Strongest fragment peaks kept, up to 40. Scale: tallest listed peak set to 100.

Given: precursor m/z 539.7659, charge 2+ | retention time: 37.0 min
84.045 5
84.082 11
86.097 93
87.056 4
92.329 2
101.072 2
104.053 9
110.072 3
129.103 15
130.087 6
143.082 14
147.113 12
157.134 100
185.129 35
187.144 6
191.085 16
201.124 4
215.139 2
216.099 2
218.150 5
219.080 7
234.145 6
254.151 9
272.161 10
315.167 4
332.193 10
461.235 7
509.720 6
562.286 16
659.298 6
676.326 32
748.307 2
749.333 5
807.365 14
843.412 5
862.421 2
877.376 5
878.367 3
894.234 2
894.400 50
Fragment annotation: 147.113 [y1 +K], 218.150 [y2 +A], 332.193 [y3 +N], 461.235 [y4 +E], 562.286 [y5 +T], 676.326 [y6 +N], 807.365 [y7 +M], 894.400 [y8 +S], 185.129 [b2 +AL], 272.161 [b3 +S], 129.103 [y1-H2O], 130.087 [y1-NH3], 201.124 [y2-NH3], 315.167 [y3-NH3], 659.298 [y6-NH3], 877.376 [y8-NH3], 254.151 [b3-H2O], 157.134 [a2], 191.085 [internal-SM-CO], 216.099 [internal-NT], 219.080 [internal-SM], 84.045 [immonium E-H2O], 84.082 [immonium K-NH3], 86.097 [immonium L/I], 87.056 [immonium N], 104.053 [immonium M]
Leading candidate: ALSMNTENAK (99%)
Mods: none; Molecular formula: C43H75N13O17S; Calculated mass: 1077.5125 Da; Mass error: +4.4 ppm; Bonds covered: 8 of 9; Protein match: Sodium bicarbonate cotransporter 3 (Slc4a7, Q8BTY2); Position in protein: 992-1001; Taxon: Mus musculus; Measured neutral mass: 1077.517 Da

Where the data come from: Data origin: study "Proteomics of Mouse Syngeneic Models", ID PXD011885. The biological source of the sample is Mus musculus. Sample conditions: strain: A20; tumor type: B cell lymphoma; extract: membrane-enriched fraction. The sample was digested using trypsin. The measurements used Q Exactive as the mass spectrometer and HCD for fragmentation.